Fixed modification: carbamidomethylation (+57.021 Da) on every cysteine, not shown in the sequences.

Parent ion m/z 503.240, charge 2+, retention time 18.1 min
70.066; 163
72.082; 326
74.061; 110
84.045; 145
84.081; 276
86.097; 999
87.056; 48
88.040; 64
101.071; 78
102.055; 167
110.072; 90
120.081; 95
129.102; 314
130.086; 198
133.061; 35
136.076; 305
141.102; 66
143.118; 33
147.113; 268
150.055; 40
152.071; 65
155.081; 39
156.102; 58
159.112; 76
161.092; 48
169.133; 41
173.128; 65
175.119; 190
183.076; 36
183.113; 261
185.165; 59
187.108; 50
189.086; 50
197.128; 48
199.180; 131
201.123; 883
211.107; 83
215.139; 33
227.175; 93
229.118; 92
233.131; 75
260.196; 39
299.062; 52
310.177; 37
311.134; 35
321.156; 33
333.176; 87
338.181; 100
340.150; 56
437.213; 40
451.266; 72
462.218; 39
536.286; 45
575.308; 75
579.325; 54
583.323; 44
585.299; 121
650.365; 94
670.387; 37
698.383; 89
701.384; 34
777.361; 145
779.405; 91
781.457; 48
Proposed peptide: DISDIEGEK
Confidence in the match: 0.99
Lower-ranked matches: none found
Formula: C41H68N10O19
Explained intensity: 50%
Bonds covered: 5 of 8
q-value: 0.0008
Protein match: Hexokinase-2 (HK2, P52789)
Organism: Homo sapiens
Residues whose order the peaks leave open: D1-I2, S3-D4, G7-E8
Explained peaks:
86.10  imm L/I
201.12  a2
129.10  y1-H2O
84.08  imm K-NH3
147.11  y1
130.09  y1-NH3
102.06  imm E
84.05  imm E-H2O
777.36  y7
229.12  b2
333.18  y3
211.11  b2-H2O
575.31  y5
88.04  a1
437.21  y8-NH3²⁺
462.22  y4

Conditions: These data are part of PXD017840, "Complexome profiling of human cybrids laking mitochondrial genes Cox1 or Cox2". The analysed material came from Homo sapiens. The sample: run type: fraction series; strain: 143B osteosarcoma-derived cybrid; genotype: lacking mitochondrial MT-CO2 (Cox2); extract: blue-native gel slice, in-gel tryptic digest; fraction: 36. Proteolysis was carried out with trypsin. Note that the data were acquired on Q Exactive with HCD fragmentation.